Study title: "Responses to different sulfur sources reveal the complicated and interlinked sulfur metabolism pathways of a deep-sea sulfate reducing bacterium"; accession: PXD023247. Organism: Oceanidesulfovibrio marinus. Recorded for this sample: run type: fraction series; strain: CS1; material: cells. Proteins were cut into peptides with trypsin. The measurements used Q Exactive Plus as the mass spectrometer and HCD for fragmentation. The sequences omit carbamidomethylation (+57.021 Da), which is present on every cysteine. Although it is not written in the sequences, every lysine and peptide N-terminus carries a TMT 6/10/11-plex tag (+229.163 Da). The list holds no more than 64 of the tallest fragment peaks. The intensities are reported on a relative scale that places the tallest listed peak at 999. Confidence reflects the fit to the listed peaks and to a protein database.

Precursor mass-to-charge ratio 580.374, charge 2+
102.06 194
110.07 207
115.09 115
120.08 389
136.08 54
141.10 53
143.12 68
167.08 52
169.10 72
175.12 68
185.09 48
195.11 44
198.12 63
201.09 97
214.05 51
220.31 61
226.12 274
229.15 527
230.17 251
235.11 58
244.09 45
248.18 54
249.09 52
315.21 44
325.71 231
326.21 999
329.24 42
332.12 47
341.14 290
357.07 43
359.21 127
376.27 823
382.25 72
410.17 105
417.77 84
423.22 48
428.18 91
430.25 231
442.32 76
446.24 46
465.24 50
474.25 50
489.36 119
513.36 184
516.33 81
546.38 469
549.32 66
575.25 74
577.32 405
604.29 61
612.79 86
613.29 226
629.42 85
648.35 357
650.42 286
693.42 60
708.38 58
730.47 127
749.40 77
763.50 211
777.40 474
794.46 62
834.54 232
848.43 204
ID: VIAHIAPPI, secure
Explained intensity: 33%
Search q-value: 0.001
Order taken from the database: P8-I9
Fragment assignments:
110.07	immonium H
229.15	y2
230.17	whole tag
325.71	b4++
326.21	y3
329.24	b1
382.25	b5++
417.77	b6++
442.32	b2
513.36	b3
650.42	b4
763.50	b5
834.54	b6
Probably co-isolated: EAFAEAPQDSFVTM(+15.99)GIK/4 at m/z 579.56, with y1 376.27, b2 430.25, y2 489.36, y3 546.38, b3 577.32, b4 648.35, y4 693.42, b5 777.40, y5 794.46, b6 848.43